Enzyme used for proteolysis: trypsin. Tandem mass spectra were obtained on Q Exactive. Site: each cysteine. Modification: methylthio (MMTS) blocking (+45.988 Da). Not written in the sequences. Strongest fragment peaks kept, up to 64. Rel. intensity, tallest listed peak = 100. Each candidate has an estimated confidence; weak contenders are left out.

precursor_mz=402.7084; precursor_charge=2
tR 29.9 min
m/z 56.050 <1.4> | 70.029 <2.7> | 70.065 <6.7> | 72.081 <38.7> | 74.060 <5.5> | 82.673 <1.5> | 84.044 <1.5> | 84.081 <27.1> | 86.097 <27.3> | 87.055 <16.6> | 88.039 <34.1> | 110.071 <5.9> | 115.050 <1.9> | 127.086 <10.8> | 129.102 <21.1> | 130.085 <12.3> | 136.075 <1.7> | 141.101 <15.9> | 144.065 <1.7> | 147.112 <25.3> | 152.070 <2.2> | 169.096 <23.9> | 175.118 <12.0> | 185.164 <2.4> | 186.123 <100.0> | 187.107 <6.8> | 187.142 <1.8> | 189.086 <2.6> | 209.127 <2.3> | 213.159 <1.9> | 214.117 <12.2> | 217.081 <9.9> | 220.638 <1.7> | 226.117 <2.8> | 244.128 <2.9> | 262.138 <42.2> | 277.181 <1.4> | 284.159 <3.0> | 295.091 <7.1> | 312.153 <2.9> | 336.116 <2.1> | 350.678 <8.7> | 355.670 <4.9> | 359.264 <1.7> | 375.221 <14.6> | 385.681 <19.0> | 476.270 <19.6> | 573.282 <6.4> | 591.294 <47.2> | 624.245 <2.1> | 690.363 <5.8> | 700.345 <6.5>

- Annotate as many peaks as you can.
  72.081 is imm V | 74.060 is imm T | 84.081 is imm K-NH3 | 86.097 is imm L/I | 87.055 is a1 | 88.039 is imm D | 129.102 is y1-H2O | 130.085 is y1-NH3 | 147.112 is y1 | 186.123 is a2 | 189.086 is int. DT-CO | 214.117 is b2 | 217.081 is int. DT | 244.128 is y2-H2O | 262.138 is y2 | 375.221 is y3 | 476.270 is y4 | 573.282 is y5-H2O | 591.294 is y5 | 690.363 is y6

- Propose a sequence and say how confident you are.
  NVDTIDK [0.99]

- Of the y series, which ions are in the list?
  y1, y2, y3, y4, y5 and y6.

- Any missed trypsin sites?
  No missed sites.

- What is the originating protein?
  Protein PAL1 (PAL1, Q05518), residues 234 to 240 (other genes whose proteins hold it: 1).